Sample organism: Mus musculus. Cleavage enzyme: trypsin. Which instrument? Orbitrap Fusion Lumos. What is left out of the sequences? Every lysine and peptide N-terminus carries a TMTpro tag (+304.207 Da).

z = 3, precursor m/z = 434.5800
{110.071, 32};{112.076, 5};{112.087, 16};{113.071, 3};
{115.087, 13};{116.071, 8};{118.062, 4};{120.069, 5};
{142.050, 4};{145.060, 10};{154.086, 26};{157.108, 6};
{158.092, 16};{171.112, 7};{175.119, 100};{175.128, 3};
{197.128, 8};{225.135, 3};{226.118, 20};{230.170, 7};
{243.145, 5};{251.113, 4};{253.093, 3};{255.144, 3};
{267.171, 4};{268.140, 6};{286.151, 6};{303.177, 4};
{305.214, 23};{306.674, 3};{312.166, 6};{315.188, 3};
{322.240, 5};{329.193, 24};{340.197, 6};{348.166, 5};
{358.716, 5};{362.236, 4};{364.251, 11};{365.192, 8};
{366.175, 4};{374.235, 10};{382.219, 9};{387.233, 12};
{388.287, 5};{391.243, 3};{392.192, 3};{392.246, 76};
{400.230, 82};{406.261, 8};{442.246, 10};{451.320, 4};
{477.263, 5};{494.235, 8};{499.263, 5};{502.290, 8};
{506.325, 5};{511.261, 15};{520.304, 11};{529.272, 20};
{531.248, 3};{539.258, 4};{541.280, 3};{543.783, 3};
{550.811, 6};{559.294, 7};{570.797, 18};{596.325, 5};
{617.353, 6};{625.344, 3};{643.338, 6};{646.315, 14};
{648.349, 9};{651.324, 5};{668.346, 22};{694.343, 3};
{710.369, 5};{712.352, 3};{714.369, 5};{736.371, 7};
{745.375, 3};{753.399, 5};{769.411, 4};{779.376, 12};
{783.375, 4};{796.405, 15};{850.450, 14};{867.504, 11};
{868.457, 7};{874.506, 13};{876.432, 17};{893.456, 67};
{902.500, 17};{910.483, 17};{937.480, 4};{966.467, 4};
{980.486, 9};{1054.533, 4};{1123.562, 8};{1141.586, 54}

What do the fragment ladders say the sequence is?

The precursor appears at m/z 434.5800 with charge 3+; its neutral mass is 1300.718 Da.

y-ion series, C-terminus onward, starting at 19.018 (water plus a proton):
y1 175.119: +156.101 = R
y2 303.177: +128.058 = Q
y3 400.230: +97.053 = P
y4 529.272: +129.042 = E
y ion 910.483: +381.211 = a gap, left open
From the end of the y ladder to the whole peptide (MH+): 391.24 = S with the terminal +304.21

With a proton (1.007) as the starting point, the b ladder from the N-terminus reads:
b1 392.246: +391.239 = S with the terminal +304.21
b3 617.353: +225.107 = possibly P + Q
b5 902.500: +285.147 = possibly E + R, or V + W
Going from the last b ion to the whole peptide (MH+ minus water): 381.21 = a gap, left open

The complement of y 529.272 lies 156.11 from b 617.353: R

That gives S[225.107 Da]REPQR; these steps do not settle the rest.

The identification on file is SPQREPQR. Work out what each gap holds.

225.107 Da is PQ, whose residues add up to 225.111.
Whole peptide: calculated 1300.717 Da, measured 1300.718.

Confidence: 0.99
Interpreted peaks: 112.087 = immonium R-NH3, 157.108 = y1-H2O, 158.092 = y1-NH3, 175.119 = y1, 226.118 = PQ internal, 286.151 = y2-NH3, 303.177 = y2, 305.214 = tag ion, 364.251 = a1, 382.219 = y3-H2O, 387.233 = b4 2+, 392.246 = b1, 400.230 = y3, 511.261 = y4-H2O, 529.272 = y4, 617.353 = b3, 668.346 = y5-NH3, 736.371 = PQREPQ internal, 796.405 = y6-NH3, 874.506 = a5, 893.456 = y7-NH3, 902.500 = b5, 910.483 = y7